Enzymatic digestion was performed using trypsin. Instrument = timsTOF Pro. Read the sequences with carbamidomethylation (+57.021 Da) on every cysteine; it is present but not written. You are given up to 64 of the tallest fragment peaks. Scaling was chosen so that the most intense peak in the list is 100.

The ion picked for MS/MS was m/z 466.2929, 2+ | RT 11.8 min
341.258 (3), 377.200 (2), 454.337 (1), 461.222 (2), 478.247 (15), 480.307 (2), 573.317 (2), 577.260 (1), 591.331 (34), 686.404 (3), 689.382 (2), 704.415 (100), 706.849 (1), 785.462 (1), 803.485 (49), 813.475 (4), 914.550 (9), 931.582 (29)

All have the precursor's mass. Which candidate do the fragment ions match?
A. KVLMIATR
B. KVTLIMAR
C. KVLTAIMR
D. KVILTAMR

D, peptide KVILTAMR. Ion types: b and y; matched: 4 for A, 3 for B, 4 for C and 7 for D.

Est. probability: 99%
Interpreted peaks: b3 341.258, y3 377.200, b4 454.337, y4-NH3 461.222, y4 478.247, y5-H2O 573.317, y5 591.331, y6-H2O 686.404, y6 704.415, y7 803.485, precursor 931.582